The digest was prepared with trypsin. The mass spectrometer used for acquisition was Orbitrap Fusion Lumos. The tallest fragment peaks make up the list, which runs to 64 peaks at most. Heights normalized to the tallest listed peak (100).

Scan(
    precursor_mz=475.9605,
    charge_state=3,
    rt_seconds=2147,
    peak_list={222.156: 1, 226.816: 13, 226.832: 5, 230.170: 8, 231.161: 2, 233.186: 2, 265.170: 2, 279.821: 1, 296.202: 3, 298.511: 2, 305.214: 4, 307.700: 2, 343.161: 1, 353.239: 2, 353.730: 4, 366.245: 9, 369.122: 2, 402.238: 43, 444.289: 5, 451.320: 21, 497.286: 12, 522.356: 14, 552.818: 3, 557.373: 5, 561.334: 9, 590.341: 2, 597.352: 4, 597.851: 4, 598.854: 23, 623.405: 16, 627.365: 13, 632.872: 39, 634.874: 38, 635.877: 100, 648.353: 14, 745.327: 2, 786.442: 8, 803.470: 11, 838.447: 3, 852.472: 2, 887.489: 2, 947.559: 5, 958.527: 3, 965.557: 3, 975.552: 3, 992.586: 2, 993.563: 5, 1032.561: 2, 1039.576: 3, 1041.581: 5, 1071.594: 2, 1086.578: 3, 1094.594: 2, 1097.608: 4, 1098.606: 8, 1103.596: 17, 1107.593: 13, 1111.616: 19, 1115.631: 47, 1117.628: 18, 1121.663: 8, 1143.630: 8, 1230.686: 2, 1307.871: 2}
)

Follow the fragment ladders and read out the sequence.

The precursor's neutral mass is 1424.860 Da, given m/z 475.9605 and charge 3+.

Take water plus a proton (19.018) as the start and read the y series from the C-terminus:
y1 451.320: +432.302 = K(+304.21)
y2 522.356: +71.036 = A
y3 623.405: +101.049 = T
y ion 852.472: +229.067 = a gap, perhaps D + N
y ion 965.557: +113.085 = L/I
Intact peptide (MH+) less the final y ion: 460.31 = R with the terminal +304.21

b ions in order from the N-terminus, measured from a proton (1.007):
b ion 803.470: +802.463 = a gap (residues unknown)
b ion 975.552: +172.082 = a gap, perhaps A + T
Taking water and the last b ion from MH+ leaves 432.30 = K(+304.21)

That gives [TMTpro]-RL(229.067 Da)TAK[TMTpro]; these steps do not settle the rest. Each L may be isoleucine.

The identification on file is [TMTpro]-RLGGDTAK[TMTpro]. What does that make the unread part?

- GGD: calculated 229.070, observed 229.067
The peptide's calculated mass is 1424.860 Da.

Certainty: near certain, 99%
Peak identities: 231.161 b1++; 305.214 cleaved tag; 307.700 b3-NH3++; 343.161 LGGD internal; 402.238 b5++; 451.320 y1+; 522.356 y2+; 557.373 b2-NH3+; 623.405 y3+; 786.442 b5-NH3+; 803.470 b5+; 852.472 y6+; 887.489 b6-NH3+; 947.559 a7+; 958.527 b7-NH3+; 965.557 y7+; 975.552 b7+